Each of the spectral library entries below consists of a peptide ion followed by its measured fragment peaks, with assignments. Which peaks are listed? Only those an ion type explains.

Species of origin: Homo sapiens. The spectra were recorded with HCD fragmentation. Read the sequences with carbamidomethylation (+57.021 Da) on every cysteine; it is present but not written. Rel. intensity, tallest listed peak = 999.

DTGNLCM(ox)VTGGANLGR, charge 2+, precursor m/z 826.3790
1151.526   534 <y11>
1087.534   412 <y11-64>
991.492   256 <y10>
890.352   72 <b8-17>
844.467   411 <y9>
745.396   999 <y8>
644.348   614 <y7>
587.324   62 <y6>
501.230   174 <b5>
459.263   68 <y4>
388.145   239 <b4>
360.149   44 <a4>
345.222   66 <y3>
232.139   102 <y2>
217.081   83 <b2>
189.087   41 <a2>
175.119   48 <y1>
ID confidence: 0.99

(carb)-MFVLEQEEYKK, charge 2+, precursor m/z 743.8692
1312.677   80 <y10>
1165.607   207 <y9>
1066.540   533 <y8>
1048.539   30 <y8-18>
953.457   335 <y7>
935.447   103 <y7-18>
824.415   144 <y6>
807.392   90 <y6-17>
806.399   41 <y6-18>
696.357   81 <y5>
583.310   40 <y9(2+)>
567.314   110 <y4>
533.774   72 <y8(2+)>
516.194   48 <int EQEE>
500.235   46 <int LEQE>
438.271   176 <y3>
422.155   34 <int EEY>
421.190   270 <b3>
393.196   55 <a3>
387.151   94 <int EQE>
371.192   37 <int LEQ>
369.140   48 <int EQE-18>
322.122   946 <b2>
294.127   40 <a2>
292.166   108 <int YK>
275.208   123 <y2>
259.093   56 <int EE>
258.109   69 <int EQ>
247.144   111 <int FV>
243.134   72 <int LE>
240.098   47 <int EQ-18>
219.149   148 <int FV-28>
215.139   44 <int LE-28>
175.053   999 <b1>
147.113   96 <y1>
147.059   259 <a1>
136.076   129 <immonium Y>
130.086   37 <y1-17>
129.102   246 <y1-18>
120.081   462 <immonium F>
104.053   183 <immonium M>
102.055   33 <immonium E>
ID confidence: 0.99